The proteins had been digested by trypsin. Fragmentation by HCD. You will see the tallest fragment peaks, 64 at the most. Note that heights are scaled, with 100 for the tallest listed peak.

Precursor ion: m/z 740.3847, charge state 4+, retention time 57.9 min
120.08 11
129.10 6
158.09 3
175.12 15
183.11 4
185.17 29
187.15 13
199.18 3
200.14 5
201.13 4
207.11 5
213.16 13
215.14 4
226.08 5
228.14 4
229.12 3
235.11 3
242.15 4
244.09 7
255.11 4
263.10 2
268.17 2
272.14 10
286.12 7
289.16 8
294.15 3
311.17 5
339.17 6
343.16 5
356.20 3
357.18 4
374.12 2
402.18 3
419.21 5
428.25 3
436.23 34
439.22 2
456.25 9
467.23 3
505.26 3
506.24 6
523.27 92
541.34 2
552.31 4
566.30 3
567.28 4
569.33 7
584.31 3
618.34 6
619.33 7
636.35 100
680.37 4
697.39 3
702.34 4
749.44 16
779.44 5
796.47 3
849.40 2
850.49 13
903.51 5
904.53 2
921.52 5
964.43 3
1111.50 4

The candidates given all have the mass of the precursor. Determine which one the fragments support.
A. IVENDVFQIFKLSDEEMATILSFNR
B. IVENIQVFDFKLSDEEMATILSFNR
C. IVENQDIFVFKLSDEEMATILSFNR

B fits best. The number of matched b and y ions is 10 for A, 13 for B and 11 for C.

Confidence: 99%
Fragment ions: 120.08 is immonium F, 158.09 is y1-NH3+, 175.12 is y1+, 183.11 is int. LS-H2O, 185.17 is a2+, 187.15 is int. TI-CO, 200.14 is int. NI-CO, 201.13 is int. LS, 207.11 is int. SF-CO, 213.16 is b2+, 215.14 is int. TI, 226.08 is int. EN-H2O, 228.14 is int. NI, 229.12 is int. VE, 235.11 is int. SF, 242.15 is int. IQ, 244.09 is int. EN, 263.10 is int. FD, 272.14 is y2-NH3+, 289.16 is y2+, 339.17 is int. ENI-H2O, 343.16 is int. VEN, 356.20 is int. NIQ, 357.18 is int. ENI, 374.12 is int. DEE, 419.21 is y3-NH3+, 428.25 is a4+, 436.23 is y3+, 439.22 is b4-NH3+, 456.25 is b4+, 505.26 is y4-H2O+, 506.24 is y4-NH3+, 523.27 is y4+, 541.34 is a5+, 552.31 is b5-NH3+, 569.33 is b5+, 618.34 is y5-H2O+, 619.33 is y5-NH3+, 636.35 is y5+, 680.37 is b6-NH3+, 697.39 is b6+, 749.44 is y6+, 779.44 is b7-NH3+, 796.47 is b7+, 850.49 is y7+, 903.51 is y8-H2O+, 921.52 is y8+